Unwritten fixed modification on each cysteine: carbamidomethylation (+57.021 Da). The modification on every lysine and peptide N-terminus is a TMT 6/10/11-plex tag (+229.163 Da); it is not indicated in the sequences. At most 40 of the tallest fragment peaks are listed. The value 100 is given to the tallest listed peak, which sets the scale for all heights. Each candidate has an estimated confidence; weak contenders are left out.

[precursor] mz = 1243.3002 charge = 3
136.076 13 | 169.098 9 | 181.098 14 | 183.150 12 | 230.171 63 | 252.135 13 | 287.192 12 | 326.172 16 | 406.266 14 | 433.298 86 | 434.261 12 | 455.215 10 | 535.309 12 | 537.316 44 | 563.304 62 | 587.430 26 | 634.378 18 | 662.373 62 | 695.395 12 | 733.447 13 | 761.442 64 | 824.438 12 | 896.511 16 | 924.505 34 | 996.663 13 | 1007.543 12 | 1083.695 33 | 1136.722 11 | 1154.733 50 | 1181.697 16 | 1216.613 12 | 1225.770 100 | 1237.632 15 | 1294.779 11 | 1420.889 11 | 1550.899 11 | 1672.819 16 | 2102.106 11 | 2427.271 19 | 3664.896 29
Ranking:
* GFEVVYM(ox)TEPIDEYCVQQLKEFDGK | 99%
Modifications: oxidation on M7
Formula: C160[13C]12H262N33[15N]3O51S2
Intensity explained: 61%
Neutral mass: 3726.879 Da
Matched peaks: Y immonium = 136.076 | tag ion = 230.171 | b_1 = 287.192 | int. PID = 326.172 | a_2 = 406.266 | y_2 = 433.298 | b_2 = 434.261 | int. EPID = 455.215 | a_3 = 535.309 | b_3 = 563.304 | a_4 = 634.378 | b_4 = 662.373 | y_4 = 695.395 | a_5 = 733.447 | b_5 = 761.442 | y_5 = 824.438 | a_6 = 896.511 | b_6 = 924.505 | b_7-64 = 1007.543 | y_6 = 1181.697 | parent-17(3+) = 1237.632 | y_7 = 1294.779 | y_9 = 1550.899 | y_13 = 2102.106 | y_16 = 2427.271

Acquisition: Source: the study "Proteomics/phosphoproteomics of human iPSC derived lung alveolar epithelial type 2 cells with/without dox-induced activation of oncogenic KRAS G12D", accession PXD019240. Species: Homo sapiens. The sample: strain: iPSC line with NKX2-1 GFP and SFTPC tdTomato reporters; material: iPSC-derived alveolar epithelial type 2 cells; genotype: doxycycline-inducible KRAS G12D in AAVS1; extract: whole proteome; tmt mix: doxycycline vs vehicle. Cleavage enzyme: trypsin. Analysis was carried out on Q Exactive HF-X. These are deconvoluted peaks, so an ion of higher charge, the precursor included, can appear at its 1+ m/z.